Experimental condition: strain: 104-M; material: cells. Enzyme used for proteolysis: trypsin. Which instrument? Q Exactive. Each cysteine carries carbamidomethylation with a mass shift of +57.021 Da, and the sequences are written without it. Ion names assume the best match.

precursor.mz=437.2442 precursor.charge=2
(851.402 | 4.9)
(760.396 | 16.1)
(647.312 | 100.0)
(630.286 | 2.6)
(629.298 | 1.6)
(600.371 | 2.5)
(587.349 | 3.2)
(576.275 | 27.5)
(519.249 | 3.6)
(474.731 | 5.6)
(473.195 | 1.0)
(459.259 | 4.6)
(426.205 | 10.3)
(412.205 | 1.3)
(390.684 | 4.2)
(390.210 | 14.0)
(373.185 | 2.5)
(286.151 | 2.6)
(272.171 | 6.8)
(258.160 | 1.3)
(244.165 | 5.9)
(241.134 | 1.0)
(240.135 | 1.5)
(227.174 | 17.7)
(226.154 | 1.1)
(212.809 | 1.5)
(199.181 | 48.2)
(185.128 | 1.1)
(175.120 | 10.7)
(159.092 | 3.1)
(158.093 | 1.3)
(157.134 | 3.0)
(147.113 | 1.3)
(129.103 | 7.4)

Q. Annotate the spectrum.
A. 157.13 [internal LA-CO], 158.09 [y1-NH3], 175.12 [y1], 185.13 [internal LA], 199.18 [a2], 227.17 [b2], 286.15 [y3-NH3], 373.19 [y4-NH3], 390.21 [y4], 519.25 [y5], 576.28 [y6], 629.30 [y7-H2O], 630.29 [y7-NH3], 647.31 [y7], 760.40 [y8]

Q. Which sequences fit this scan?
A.
#1 LLAGESGAR (99%)

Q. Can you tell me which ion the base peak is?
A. m/z 647.312 = y7; the last 7 residues (AGESGAR), charge 1+.

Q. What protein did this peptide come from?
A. 3-oxoacyl-[acyl-carrier-protein] synthase 2 (fabF, Q57EQ6), residues 26 to 34.

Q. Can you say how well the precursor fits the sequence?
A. Calculation gives m/z 437.2431, hence an error of +2.6 ppm.